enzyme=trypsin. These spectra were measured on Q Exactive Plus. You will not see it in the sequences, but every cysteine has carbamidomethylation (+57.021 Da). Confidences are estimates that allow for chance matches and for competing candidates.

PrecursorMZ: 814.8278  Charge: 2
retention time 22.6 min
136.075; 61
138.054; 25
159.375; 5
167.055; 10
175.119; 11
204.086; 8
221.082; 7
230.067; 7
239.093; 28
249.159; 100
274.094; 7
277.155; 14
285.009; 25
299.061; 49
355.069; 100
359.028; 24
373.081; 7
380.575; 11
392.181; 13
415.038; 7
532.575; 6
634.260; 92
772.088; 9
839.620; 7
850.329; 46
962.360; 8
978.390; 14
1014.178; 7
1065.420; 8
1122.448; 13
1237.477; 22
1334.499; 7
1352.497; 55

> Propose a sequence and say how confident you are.
#1 YIDDGSQSEPSCDR (confident)

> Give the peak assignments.
175.12 is y1, 634.26 is y5, 850.33 is y7, 978.39 is y8, 1065.42 is y9, 1122.45 is y10, 1237.48 is y11, 1352.50 is y12, 277.16 is b2, 392.18 is b3, 1334.50 is y12-H2O, 249.16 is a2, 136.08 is immonium Y

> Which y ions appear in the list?
y1, y5, y7, y8, y9, y10, y11 and y12.

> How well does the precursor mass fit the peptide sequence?
A theoretical m/z of 814.8283 puts the error at -0.6 ppm.

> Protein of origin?
Uncharacterized protein (TGGT1_265520, S7UHZ7), residues 494 to 507.